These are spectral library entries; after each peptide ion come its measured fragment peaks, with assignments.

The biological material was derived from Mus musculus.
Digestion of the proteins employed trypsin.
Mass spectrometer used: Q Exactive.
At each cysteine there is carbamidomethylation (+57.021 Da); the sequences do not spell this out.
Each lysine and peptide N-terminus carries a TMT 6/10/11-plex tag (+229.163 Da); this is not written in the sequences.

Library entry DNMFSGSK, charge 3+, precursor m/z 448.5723
102.056 1
103.055 5
104.053 16 immonium M
110.071 3
117.066 3 int SG-CO
120.081 100 immonium F
133.044 2
133.086 1
136.076 1
145.061 5 int SG
149.024 3
158.093 1
173.150 1
175.119 2
175.157 1
177.068 3
188.160 1
199.652 2
207.113 2 int FS-CO
217.098 2 int FS-H2O
223.152 2 y2-H2O 2+
230.171 19 tag ion
232.157 3 y2 2+
235.108 1 int FS
243.656 1
247.198 1
248.181 4
251.663 4 y3-H2O 2+
256.194 2
257.654 1
273.213 2
295.180 3 y4-H2O 2+
313.244 1
317.203 2 a1
323.670 1
340.802 1
345.198 7 b1
351.190 1
360.029 1
361.028 1
362.028 2
363.025 1
375.273 1
376.277 28 y1
377.238 1
383.161 1
384.171 1
400.277 1
403.691 2
404.188 1
412.695 2
418.204 2
429.766 2
431.247 6 a2
442.214 1 b2-NH3
445.299 2 y2-H2O
458.239 1
459.241 56 b2
463.241 1
463.308 20 y2
485.257 2
491.910 1
502.329 3
514.298 4
520.330 32 y3
544.597 1
545.262 3
545.937 3
561.285 1
562.286 29 a3
564.285 2
571.338 1
589.278 1
589.356 6 y4-H2O
590.281 63 b3
592.274 3
606.357 1
607.363 42 y4
617.345 2
709.352 5 a4
736.413 2
737.346 9 b4
754.430 2 y5
824.383 1 b5
How sure: near certain, 99%

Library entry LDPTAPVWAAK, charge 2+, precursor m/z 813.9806
103.055 4
115.969 3
120.081 100
141.102 11
169.098 23
200.103 6
226.119 4
230.170 35 tag ion
240.135 26
249.123 6
257.160 8
257.399 4
271.143 7
297.304 3
315.260 9 a1
343.255 12 b1
363.119 30
368.193 29
372.192 6
376.276 44 y1
376.319 5
390.721 4
422.201 6
439.230 10
446.157 10
447.313 9 y2
448.162 7
458.282 62 b2
464.168 24
487.303 6
492.228 4
504.335 27
510.267 6
518.351 11 y3
580.834 5
581.340 20
651.404 38
652.405 39
656.381 5 b4
704.425 7 y4
722.437 31
723.447 33
724.440 11
727.418 12 b5
758.460 5
766.251 4
793.479 29
794.481 35
900.549 14 y6
905.516 7 b7-H2O
921.534 16
922.536 21
971.584 5 y7
992.573 6
993.568 15
1064.600 8
1065.627 6
1160.661 22
1161.666 57
1169.683 30 y9
1251.666 5
1284.709 5 y10
1469.826 7
1470.823 9
1471.826 9
1472.847 9
1473.816 5
How sure: near certain, 99%

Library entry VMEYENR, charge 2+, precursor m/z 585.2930
102.055 9 immonium E
110.071 12
112.087 13 immonium R-NH3
113.096 8
115.086 7
116.071 6
133.043 5
136.075 21 immonium Y
154.521 5
158.092 12 y1-NH3
175.119 51 y1
176.158 8
188.160 11
218.510 5
230.170 100 tag ion
247.197 5
248.182 25
255.109 8
272.136 26 y2-NH3
278.673 10
289.162 88 y2
289.211 6
292.197 5
293.524 5
301.242 27 a1
329.238 31 b1
336.802 8
338.152 9
340.191 23
345.196 6
345.673 6
363.792 6
366.137 6
375.262 6
376.276 41
381.714 6
402.633 5
438.723 7
456.137 6
460.279 16 b2
473.259 7
478.717 6
489.358 10
494.719 7
512.729 8
514.671 8
540.242 6
540.650 7
546.376 11
552.843 21
552.994 7
553.346 23
558.643 6
559.307 7
568.357 13
576.784 30 parent-NH3 2+
579.621 7
581.271 23 y4
589.323 47 b3
638.245 7
722.222 6
751.321 7
752.387 30 b4
841.346 29 y6
853.418 16
881.430 49 b5
882.422 19
940.400 12
946.432 7
957.566 6
995.442 13
1011.456 18
1012.464 38
1013.458 38
1014.471 38
1029.994 6
1130.397 7
How sure: near certain, 98%

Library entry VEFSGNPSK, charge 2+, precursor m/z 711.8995
110.071 6
133.086 3
155.126 2
157.133 2
159.133 2
173.150 5
175.119 5
175.156 6
186.153 2
188.160 6
229.168 3
230.170 100 tag ion
248.181 16
276.167 7
301.208 3
301.243 30 a1
313.245 2
329.238 48 b1
358.230 2
376.276 35 y1
430.287 11 a2
457.279 2
458.281 58 b2
460.274 2
463.307 7 y2
498.251 2
498.748 2
542.352 2 y3-H2O
557.834 3
559.353 2
560.360 82 y3
565.325 3
577.356 7 a3
579.323 3
605.350 22 b3
615.345 4
633.846 2
634.341 2
643.844 3
644.345 4
657.382 5 y4-NH3
658.368 2
664.388 3 a4
666.684 3
667.021 3
668.913 7
672.017 2
672.359 26
672.692 28
673.022 14
674.402 10 y4
679.872 6
680.395 10
688.910 3
692.380 19 b4
694.392 5
696.899 4
700.865 5
701.370 6
702.415 2
702.900 24 parent-H2O 2+
703.394 39 parent-NH3 2+
729.383 6
730.405 4
731.424 23 y5
749.403 13 b5
766.429 3
767.416 2
800.449 2 y6-H2O
811.412 2
818.457 29 y6
835.451 15 a6
858.424 5
862.439 2
863.445 57 b6
870.456 2
882.486 2
929.470 2
930.973 2
941.957 2
960.511 2
964.523 2
965.524 30 y7
987.497 2
1019.538 3 a8
1045.612 2
1047.536 8 b8
1048.524 4
1065.542 8
1066.559 2
1076.551 5 y8-H2O
1093.548 2
1094.569 39 y8
1096.549 6
1110.566 2
1193.631 16
1247.660 6
1248.658 7
1264.678 30
1265.677 55
How sure: near certain, 99%

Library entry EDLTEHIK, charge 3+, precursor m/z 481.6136
102.056 9 immonium E
105.034 3
110.072 91 immonium H
112.087 3
116.071 2
120.081 2
136.076 6
158.092 3
173.150 2
175.119 16
175.156 2
176.160 2
188.160 3
213.088 2
221.103 3
223.155 7 int HI-CO
230.170 36 tag ion
248.181 13
249.100 5 int EH-H2O
251.151 4 int HI
267.109 5 int EH
273.213 2
301.198 7
313.713 37 y3 2+
315.260 6
327.728 5
331.219 4 a1
335.686 4
343.254 3
358.266 4 y1-H2O
359.212 4 b1
369.229 3 y4-H2O 2+
375.271 3
376.276 100 y1
378.234 3 y4 2+
386.260 2
402.251 2
408.772 10
417.245 3
422.251 2
427.688 2
430.286 3
436.200 2
442.795 4
445.798 3
447.311 3
450.297 43
450.754 4
450.805 21
455.741 2
460.298 3
460.936 2
461.270 3
461.597 2
463.743 8
463.806 3
468.736 4 b6-H2O 2+
474.238 30 b2
475.611 8 parent-H2O 3+
476.606 2
477.741 30 b6 2+
485.300 7 y6 2+
489.360 78 y2
492.783 2
499.345 2
504.335 4
505.321 2
520.290 2
534.282 3 b7 2+
545.314 15
587.323 19 b3
601.393 7
602.325 7
603.336 2
626.418 14 y3
636.333 2
642.852 2
643.350 5
643.855 7
659.405 6
660.386 4
670.359 9 b4-H2O
688.373 22 b4
705.402 2
734.440 4
746.428 6
755.457 4 y4
773.380 5
787.433 3
788.446 2
789.419 10 a5
799.409 6 b5-H2O
800.401 3
804.430 2
805.460 6
806.474 15
809.492 7
816.405 2
817.414 56 b5
954.478 4 b6
How sure: near certain, 99%